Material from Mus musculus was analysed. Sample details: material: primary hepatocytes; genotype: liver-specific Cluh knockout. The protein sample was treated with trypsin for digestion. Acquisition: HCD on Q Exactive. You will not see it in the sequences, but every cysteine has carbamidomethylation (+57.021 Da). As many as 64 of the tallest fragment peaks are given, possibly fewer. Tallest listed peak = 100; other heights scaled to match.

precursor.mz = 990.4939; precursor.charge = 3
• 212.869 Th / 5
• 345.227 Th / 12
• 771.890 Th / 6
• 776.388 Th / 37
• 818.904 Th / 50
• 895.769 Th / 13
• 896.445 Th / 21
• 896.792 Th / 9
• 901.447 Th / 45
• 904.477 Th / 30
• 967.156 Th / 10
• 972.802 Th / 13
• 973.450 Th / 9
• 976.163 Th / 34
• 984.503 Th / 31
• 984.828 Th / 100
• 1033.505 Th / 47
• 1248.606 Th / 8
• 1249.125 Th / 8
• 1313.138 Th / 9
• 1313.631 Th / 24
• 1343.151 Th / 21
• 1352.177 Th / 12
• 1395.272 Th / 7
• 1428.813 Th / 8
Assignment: APVPGAQNSSQSRRDVQATDTSIEELGR, 60%; other, 40%
Ion assignments:
| m/z | ion |
|---|---|
| 345.227 | y3 |
| 776.388 | b15^2 |
| 901.447 | y25^3 |
| 904.477 | y8 |
| 984.503 | p-18^3 |
| 984.828 | p-17^3 |
| 1033.505 | b20^2 |
| 1248.606 | b24^2 |
| 1313.138 | b25^2 |
| 1313.631 | b25^2 M+1 |
| 1343.151 | y25-17^2 |